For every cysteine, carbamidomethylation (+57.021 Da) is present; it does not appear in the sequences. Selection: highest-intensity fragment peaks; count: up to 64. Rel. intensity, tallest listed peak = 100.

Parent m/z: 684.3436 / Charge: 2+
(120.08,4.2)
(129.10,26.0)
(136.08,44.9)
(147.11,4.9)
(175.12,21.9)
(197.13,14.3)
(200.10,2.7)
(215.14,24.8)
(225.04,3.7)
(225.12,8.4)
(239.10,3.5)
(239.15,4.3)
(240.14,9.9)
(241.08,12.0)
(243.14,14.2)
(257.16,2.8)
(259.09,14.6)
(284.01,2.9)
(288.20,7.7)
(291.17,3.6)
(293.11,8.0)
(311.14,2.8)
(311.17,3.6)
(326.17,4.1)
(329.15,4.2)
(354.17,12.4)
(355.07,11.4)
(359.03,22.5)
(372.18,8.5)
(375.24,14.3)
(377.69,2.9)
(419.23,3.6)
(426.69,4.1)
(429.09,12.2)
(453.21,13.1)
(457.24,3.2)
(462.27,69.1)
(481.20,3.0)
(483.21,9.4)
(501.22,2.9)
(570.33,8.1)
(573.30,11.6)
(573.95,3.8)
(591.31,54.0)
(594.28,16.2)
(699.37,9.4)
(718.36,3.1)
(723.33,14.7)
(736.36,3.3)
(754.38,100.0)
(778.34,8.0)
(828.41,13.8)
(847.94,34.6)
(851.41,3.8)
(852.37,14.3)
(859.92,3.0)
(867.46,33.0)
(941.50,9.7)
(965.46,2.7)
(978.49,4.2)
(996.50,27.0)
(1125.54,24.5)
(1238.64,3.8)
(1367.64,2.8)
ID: ELEEIYESSIR (confidence 99%)
Modifications: none
Precursor error: +8.1 ppm
Matched intensity: 63%
Cleavages seen: 10 of 10
Neutral mass: 1366.673 Da
Residues whose order the peaks leave open: none
Peak identities:
y1+	175.12
y2+	288.20
y3+	375.24
y4+	462.27
y5+	591.31
y6+	754.38
y6++	377.69
y7+	867.46
y8+	996.50
y9+	1125.54
y10+	1238.64
b2+	243.14
b3+	372.18
b4+	501.22
y5-H2O+	573.30
y6-H2O+	736.36
y8-H2O+	978.49
b2-H2O+	225.12
b3-H2O+	354.17
b4-H2O+	483.21
a2+	215.14
internal EE-H2O	241.08
internal EE	259.09
internal YE	293.11
imm Y	136.08

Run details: The sample was prepared from Homo sapiens. Ions fragmented via HCD.